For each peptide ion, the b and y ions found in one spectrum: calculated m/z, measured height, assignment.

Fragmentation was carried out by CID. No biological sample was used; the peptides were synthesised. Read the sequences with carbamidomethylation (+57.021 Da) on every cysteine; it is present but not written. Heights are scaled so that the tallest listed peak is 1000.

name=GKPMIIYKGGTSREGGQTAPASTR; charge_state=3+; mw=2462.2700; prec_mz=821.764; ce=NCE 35
# MZ rel_int annotation
1139.5841 1000 y22^2
912.4534 900 y18^2
968.9954 850 y19^2
766.8742 550 y16^2
831.4319 350 y8
1025.5375 350 y20^2
738.3635 200 y15^2
1091.0576 150 y21^2
640.3851 100 b6
803.4484 100 b7
931.5434 100 b8
531.2885 50 y5
967.0016 50 b19^2

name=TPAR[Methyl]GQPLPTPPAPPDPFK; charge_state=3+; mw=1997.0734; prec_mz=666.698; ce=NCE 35
# MZ rel_int annotation
483.2582 1000 y9^2
582.3084 520 y11^2
835.4785 510 b8
418.2429 420 b8^2
1033.5789 310 b10
1163.6095 240 y11
517.2931 220 b10^2
965.5091 190 y9
868.4564 170 y8
391.2340 160 y3
804.4307 110 b16^2
649.8644 90 b13^2
625.3416 70 b6
700.3665 50 y6
361.7008 40 b7^2
466.7693 40 b9^2
565.8195 40 b11^2
771.4036 30 y7
434.7318 20 y8^2
603.3137 20 y5
614.3458 20 b12^2
687.3768 20 y13^2
926.4912 20 b18^2
1066.5568 20 y10
302.1605 10 y5^2
533.7820 10 y10^2
698.3908 10 b14^2
751.4061 10 y14^2